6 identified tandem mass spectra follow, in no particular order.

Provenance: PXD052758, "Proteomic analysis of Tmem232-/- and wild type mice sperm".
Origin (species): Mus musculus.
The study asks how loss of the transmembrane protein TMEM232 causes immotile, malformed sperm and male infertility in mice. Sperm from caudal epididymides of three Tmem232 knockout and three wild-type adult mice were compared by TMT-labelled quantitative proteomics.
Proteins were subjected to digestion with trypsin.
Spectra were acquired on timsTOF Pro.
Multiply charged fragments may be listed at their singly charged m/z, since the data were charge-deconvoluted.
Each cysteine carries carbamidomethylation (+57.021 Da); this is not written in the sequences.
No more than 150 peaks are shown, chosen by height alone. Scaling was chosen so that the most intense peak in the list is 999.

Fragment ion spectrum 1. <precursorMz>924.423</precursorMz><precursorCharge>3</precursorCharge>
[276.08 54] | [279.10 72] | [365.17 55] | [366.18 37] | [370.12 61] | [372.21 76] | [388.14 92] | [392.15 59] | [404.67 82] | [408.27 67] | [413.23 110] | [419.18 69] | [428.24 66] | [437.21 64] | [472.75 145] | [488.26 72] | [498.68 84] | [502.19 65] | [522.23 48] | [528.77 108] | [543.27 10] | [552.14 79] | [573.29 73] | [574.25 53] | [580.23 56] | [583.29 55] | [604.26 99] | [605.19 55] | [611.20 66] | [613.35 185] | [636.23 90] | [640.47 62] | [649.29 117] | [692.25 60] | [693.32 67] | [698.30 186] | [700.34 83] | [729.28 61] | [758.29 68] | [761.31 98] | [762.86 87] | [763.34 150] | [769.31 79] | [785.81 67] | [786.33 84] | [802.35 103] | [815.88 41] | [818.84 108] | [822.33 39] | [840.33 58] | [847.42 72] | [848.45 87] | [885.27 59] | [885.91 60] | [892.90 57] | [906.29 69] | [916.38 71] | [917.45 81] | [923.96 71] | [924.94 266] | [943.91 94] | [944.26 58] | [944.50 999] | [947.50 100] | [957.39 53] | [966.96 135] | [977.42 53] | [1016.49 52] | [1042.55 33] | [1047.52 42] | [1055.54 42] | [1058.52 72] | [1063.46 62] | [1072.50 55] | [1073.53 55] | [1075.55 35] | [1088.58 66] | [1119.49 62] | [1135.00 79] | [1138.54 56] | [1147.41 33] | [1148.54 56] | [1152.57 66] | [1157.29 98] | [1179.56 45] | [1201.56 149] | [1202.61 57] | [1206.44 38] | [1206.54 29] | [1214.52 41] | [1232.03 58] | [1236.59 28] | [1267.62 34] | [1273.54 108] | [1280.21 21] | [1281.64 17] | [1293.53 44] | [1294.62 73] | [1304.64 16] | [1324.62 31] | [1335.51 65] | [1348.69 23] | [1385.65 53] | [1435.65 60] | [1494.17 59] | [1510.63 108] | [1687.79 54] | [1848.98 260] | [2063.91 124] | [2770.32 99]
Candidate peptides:
1. SSCTGYIAHDISMFQEPAYSLHTR (fairly confident, 90%)
Chemical formula: C120H179N33O39S2
Share of listed intensity explained: 22%
Protein match: Protein CIMAP1C (CIMAP1C, Q810P2)
Position in protein: 50-73
Fragment annotation:
m/z 413.23: y3
m/z 613.35: y5
m/z 944.50: y8
m/z 472.75: y8^2
m/z 1073.53: y9
m/z 1348.69: y11
m/z 1058.52: y18^2
m/z 769.31: b7
m/z 977.42: b9
m/z 1055.54: y9-18
m/z 528.77: y9-17^2
m/z 822.33: b8-18
m/z 437.21: int(IAHD)

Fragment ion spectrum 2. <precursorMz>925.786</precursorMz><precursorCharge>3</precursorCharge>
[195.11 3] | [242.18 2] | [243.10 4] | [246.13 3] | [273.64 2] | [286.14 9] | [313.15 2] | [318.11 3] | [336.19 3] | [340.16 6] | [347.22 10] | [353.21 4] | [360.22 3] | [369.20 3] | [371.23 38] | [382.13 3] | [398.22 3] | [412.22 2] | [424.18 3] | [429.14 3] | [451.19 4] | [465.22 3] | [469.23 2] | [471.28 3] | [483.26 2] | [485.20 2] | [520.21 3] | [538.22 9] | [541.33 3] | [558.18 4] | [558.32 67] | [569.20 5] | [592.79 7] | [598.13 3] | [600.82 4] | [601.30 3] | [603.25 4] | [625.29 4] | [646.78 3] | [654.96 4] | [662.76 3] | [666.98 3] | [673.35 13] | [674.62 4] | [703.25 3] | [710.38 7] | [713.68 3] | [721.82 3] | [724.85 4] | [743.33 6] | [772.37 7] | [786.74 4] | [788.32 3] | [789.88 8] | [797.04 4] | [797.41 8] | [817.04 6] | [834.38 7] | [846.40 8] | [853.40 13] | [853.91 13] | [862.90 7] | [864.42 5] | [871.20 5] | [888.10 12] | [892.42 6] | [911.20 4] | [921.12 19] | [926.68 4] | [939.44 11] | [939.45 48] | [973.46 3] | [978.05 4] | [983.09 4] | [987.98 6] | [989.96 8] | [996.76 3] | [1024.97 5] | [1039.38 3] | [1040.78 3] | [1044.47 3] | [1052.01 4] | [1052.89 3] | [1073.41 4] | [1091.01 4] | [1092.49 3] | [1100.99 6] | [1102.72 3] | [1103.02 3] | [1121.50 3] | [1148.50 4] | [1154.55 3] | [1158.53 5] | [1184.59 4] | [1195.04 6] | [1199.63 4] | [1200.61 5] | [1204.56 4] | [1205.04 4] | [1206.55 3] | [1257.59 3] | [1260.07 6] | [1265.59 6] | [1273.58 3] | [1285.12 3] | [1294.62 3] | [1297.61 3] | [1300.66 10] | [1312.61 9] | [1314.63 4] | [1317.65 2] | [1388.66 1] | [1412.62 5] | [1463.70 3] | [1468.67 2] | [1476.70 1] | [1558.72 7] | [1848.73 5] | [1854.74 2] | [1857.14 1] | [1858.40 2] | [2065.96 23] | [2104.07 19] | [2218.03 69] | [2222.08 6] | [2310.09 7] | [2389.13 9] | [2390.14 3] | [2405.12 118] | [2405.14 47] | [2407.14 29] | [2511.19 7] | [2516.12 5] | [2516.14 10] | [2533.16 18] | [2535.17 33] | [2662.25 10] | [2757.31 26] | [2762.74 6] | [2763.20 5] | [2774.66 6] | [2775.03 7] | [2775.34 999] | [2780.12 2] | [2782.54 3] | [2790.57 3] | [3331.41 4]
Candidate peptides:
1. IKEPNQSCINQYTFIHEDPNTVK (fairly confident, 90%)
Chemical formula: C121H187N33O40S
Share of listed intensity explained: 71%
Protein match: Inactive ribonuclease-like protein 10 (Rnase10, Q9D5A9)
Position in protein: 121-143
Fragment annotation:
m/z 347.22: y3
m/z 558.32: y5
m/z 673.35: y6
m/z 939.45: y8
m/z 1300.66: y11
m/z 1463.70: y12
m/z 853.40: y14^2
m/z 989.96: y16^2
m/z 2065.96: y17
m/z 1154.55: y19^2
m/z 2405.12: y20
m/z 2662.25: y22
m/z 371.23: b3
m/z 710.38: b6
m/z 797.41: b7
m/z 1184.59: b10
m/z 592.79: b10^2
m/z 1312.61: b11
m/z 1052.01: b17^2
m/z 2218.03: b18
m/z 1265.59: b21^2
m/z 1024.97: y17-17^2
m/z 2516.14: y21-18
m/z 353.21: b3-18
m/z 939.44: b8-18
m/z 1294.62: b11-18
m/z 1558.72: b13-18
m/z 1100.99: b18-17^2
m/z 1206.55: b20-17^2
m/z 2775.34: prec
m/z 340.16: int(PNQ)
m/z 382.13: int(HED)
m/z 398.22: int(FIH)

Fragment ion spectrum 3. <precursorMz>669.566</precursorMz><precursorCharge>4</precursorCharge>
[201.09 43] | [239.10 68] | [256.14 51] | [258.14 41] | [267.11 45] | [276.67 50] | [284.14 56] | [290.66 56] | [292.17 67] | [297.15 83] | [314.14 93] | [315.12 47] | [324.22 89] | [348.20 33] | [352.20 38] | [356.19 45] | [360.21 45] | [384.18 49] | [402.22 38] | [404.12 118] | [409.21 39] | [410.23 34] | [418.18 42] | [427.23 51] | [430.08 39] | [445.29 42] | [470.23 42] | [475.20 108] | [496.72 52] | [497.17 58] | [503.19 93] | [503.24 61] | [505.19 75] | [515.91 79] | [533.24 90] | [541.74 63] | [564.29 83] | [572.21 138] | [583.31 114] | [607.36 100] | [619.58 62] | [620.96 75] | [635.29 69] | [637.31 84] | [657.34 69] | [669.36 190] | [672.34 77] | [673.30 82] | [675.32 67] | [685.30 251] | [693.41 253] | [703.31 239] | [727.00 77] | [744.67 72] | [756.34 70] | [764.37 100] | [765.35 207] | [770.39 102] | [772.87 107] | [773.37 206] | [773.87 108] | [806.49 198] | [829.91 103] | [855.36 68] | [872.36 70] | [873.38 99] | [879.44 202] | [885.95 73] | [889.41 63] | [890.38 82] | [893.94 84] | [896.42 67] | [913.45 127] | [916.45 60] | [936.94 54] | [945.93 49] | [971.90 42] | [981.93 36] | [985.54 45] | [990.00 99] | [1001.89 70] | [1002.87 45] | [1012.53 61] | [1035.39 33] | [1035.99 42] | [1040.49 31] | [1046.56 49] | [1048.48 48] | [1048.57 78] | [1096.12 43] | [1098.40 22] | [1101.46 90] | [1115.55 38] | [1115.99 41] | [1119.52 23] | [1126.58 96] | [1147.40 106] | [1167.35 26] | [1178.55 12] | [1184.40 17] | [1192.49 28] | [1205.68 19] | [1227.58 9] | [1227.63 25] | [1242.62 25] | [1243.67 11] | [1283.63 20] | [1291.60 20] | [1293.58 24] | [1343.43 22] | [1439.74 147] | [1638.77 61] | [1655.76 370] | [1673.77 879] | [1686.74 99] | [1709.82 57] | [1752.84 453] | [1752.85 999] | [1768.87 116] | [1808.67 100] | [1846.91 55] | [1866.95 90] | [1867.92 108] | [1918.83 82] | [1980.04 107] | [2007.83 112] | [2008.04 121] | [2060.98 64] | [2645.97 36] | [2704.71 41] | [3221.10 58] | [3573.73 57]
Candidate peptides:
1. CNEVLSWLEANQLAEKDEFDHK (fairly confident, 90%)
Chemical formula: C116H175N31O40S
Share of listed intensity explained: 22%
Fragment annotation:
m/z 675.32: y5
m/z 772.87: y13^2
m/z 1673.77: y14
m/z 893.94: y15^2
m/z 404.12: b3
m/z 503.19: b4
m/z 703.31: b6
m/z 764.37: y13-17^2
m/z 1655.76: y14-18
m/z 1768.87: y15-18
m/z 685.30: b6-18
m/z 872.36: b7-17
m/z 1867.92: b16-18
m/z 427.23: int(ANQL)

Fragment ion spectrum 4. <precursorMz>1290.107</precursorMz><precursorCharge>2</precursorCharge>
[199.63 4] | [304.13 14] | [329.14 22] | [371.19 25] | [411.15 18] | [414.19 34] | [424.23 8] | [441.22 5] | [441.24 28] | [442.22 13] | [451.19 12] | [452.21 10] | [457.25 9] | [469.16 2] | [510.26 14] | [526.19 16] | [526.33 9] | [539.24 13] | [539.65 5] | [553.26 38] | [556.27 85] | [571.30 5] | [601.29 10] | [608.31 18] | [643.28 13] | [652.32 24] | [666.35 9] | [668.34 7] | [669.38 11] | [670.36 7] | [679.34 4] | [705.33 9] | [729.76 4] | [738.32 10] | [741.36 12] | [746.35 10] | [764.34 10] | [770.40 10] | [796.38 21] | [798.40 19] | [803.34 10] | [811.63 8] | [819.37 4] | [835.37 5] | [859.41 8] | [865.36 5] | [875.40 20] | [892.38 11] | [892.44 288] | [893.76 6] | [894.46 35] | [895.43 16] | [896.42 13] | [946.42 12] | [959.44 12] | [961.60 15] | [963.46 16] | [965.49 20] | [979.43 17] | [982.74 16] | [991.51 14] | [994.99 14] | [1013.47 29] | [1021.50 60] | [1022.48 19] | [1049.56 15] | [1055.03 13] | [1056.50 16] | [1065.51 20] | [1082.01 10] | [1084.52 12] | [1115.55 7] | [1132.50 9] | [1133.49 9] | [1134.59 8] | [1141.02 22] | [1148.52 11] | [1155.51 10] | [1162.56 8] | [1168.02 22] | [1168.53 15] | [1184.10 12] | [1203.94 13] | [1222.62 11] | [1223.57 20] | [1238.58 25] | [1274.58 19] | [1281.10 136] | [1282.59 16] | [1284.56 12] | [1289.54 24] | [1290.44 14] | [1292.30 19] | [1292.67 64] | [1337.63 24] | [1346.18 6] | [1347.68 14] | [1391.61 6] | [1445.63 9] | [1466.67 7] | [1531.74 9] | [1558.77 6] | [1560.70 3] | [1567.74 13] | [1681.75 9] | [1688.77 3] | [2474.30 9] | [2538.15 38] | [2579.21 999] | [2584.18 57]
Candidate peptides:
1. NLADAAIETNTEDSLEPELENYK (fairly confident, 90%)
Chemical formula: C109H171N27O45
Share of listed intensity explained: 58%
Protein match: von Willebrand factor A domain-containing protein 8 (Vwa8, Q8CC88)
Position in protein: 700-722
Fragment annotation:
m/z 553.26: y4
m/z 666.35: y5
m/z 892.44: y7
m/z 1021.50: y8
m/z 1134.59: y9
m/z 1141.02: y20^2
m/z 556.27: b6
m/z 798.40: b8
m/z 1445.63: b14
m/z 875.40: y7-17
m/z 1132.50: y20-17^2
m/z 1168.02: y21-17^2
m/z 539.24: b6-17
m/z 652.32: b7-17
m/z 770.40: a8
m/z 1281.10: prec-18^2
m/z 2579.21: prec
m/z 371.19: int(LADA)

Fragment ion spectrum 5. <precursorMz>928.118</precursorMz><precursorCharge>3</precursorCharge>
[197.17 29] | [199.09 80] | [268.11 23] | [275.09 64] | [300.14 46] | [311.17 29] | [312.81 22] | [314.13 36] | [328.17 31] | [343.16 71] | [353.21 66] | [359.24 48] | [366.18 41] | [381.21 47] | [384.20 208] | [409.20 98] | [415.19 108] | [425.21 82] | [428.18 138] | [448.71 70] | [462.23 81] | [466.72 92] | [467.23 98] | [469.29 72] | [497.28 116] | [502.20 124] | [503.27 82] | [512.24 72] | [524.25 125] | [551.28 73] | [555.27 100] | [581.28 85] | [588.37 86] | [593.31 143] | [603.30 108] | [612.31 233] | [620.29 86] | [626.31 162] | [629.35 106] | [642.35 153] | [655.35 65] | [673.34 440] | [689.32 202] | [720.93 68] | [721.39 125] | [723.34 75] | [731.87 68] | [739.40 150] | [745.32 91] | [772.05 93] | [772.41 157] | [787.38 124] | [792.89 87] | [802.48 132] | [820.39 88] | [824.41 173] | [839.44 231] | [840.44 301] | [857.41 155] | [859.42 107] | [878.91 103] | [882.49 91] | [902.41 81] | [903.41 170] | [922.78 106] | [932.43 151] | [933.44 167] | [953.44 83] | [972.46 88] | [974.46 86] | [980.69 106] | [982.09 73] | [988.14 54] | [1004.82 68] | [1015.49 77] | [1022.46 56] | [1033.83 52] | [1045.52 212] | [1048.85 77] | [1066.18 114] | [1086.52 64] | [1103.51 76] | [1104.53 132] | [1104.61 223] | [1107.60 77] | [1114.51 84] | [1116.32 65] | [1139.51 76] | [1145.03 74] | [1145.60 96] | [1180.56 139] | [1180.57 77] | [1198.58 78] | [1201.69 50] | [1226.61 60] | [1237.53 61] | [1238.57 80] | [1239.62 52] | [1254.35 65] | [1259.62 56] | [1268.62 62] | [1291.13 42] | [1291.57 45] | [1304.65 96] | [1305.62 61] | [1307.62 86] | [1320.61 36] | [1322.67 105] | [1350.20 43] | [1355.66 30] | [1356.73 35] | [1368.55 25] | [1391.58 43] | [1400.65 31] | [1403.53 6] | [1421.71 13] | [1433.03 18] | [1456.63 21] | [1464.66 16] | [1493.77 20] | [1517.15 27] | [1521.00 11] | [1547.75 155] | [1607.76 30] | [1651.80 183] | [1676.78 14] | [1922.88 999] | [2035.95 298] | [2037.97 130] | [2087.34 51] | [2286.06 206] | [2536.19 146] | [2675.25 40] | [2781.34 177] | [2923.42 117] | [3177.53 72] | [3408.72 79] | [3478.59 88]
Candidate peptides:
1. FVHLDNLPEDGLQCVLCVGHQFGK (confident, 99%)
Chemical formula: C123H188N34O36S2
Share of listed intensity explained: 23%
Fragment annotation:
m/z 673.34: y6
m/z 772.41: y7
m/z 932.43: y8
m/z 466.72: y8^2
m/z 1045.52: y9
m/z 1304.65: y11
m/z 859.42: y15^2
m/z 972.46: y17^2
m/z 2286.06: y20
m/z 2536.19: y22
m/z 1268.62: y22^2
m/z 384.20: b3
m/z 497.28: b4
m/z 612.31: b5
m/z 839.44: b7
m/z 1180.56: b10
m/z 462.23: y4-17
m/z 1259.62: y22-18^2
m/z 469.29: a4
m/z 467.23: y8^2+i
m/z 933.44: y8+i

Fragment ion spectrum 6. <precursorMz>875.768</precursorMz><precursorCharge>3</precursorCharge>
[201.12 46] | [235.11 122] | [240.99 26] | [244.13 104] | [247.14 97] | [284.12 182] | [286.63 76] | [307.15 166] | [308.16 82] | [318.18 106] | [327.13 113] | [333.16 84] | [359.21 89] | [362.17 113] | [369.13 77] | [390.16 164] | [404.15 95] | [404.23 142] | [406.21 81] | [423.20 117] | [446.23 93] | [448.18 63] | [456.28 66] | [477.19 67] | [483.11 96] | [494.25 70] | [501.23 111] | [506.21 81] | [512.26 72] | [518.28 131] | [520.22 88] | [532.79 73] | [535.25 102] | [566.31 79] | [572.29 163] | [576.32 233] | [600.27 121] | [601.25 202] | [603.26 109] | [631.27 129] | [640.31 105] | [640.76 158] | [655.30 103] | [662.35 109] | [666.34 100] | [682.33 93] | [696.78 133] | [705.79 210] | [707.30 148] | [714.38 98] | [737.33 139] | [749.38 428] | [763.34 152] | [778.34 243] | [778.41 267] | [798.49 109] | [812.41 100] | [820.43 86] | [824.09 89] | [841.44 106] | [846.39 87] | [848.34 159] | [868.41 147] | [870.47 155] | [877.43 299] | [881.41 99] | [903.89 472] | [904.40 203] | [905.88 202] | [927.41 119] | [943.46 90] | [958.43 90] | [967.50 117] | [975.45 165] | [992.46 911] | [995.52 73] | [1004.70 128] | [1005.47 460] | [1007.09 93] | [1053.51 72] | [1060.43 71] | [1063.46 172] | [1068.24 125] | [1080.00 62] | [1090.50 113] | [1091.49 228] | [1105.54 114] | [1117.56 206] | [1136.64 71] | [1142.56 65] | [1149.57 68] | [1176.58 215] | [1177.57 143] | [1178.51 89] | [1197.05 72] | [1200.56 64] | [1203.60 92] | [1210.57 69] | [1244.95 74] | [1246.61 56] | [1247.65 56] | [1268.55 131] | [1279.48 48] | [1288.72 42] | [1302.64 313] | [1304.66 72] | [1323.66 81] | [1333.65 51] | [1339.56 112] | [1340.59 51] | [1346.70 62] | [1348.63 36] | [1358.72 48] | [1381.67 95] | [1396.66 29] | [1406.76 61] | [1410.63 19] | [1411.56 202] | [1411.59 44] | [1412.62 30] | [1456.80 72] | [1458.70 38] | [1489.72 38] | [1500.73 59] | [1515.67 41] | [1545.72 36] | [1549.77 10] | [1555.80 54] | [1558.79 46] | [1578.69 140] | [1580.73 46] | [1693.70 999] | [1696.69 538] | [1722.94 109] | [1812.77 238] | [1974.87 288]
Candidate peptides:
1. DKCPVYPTELVFALDQSSGITER (confident, 99%)
Chemical formula: C115H181N29O39S
Share of listed intensity explained: 22%
Protein match: Collagen alpha-5(VI) chain (Col6a5, A6H584)
Position in protein: 1782-1804
Fragment annotation:
m/z 518.28: y4
m/z 662.35: y6
m/z 749.38: y7
m/z 877.43: y8
m/z 992.46: y9
m/z 1105.54: y10
m/z 1176.58: y11
m/z 1323.66: y12
m/z 244.13: b2
m/z 404.15: b3
m/z 600.27: b5
m/z 763.34: b6
m/z 1090.50: b9
m/z 1302.64: b11
m/z 975.45: y9-17
m/z 1246.61: y22-18^2
m/z 572.29: a5
m/z 318.18: int(VFA)
m/z 362.17: int(YPT)
m/z 520.22: int(CPVY)